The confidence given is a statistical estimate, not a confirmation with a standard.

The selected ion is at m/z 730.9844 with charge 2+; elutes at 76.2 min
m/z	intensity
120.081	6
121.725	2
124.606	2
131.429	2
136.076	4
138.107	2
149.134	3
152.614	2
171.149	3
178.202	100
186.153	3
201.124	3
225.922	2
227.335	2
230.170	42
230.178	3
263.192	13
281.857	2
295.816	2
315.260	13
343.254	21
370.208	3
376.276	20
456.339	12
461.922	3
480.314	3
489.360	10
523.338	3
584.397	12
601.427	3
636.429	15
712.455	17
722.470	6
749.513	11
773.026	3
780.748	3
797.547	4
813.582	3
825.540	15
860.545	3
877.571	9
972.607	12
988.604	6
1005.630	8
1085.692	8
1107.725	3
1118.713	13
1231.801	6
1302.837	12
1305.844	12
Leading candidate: [TMT6plex]-LLQQLFLK[TMT6plex]
Estimated probability: 0.99
Also possible: none
Modified residues: a TMT 6/10/11-plex tag on the N-terminus and a TMT 6/10/11-plex tag on K8; Precursor error: +0.7 ppm; Backbone bonds with an ion: 7 of 7; Taxon: Mus musculus; Order not fixed by the main ion series: none
Annotation: Imm-F at 120.081, tag ion at 230.170, a1+ at 315.260, b1+ at 343.254, int. LQQ at 370.208, y1+ at 376.276, b2+ at 456.339, y2+ at 489.360, b3+ at 584.397, y3+ at 636.429, b4+ at 712.455, parent-NH3++ at 722.470, y4+ at 749.513, a5+ at 797.547, b5+ at 825.540, y5-NH3+ at 860.545, y5+ at 877.571, b6+ at 972.607, y6-NH3+ at 988.604, y6+ at 1005.630, b7+ at 1085.692, y7+ at 1118.713

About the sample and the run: In terms of species, the sample is from Mus musculus. The sample: run type: fraction series; material: liver; genotype: Hlcs floxed; time: 24 h fasted; tmt mix: eGFP-injected control and iCre-injected Hlcs liver knockout; fraction: 23. Protease used: trypsin. Mass spectrometer: Orbitrap Fusion Lumos. Fragmentation method: HCD.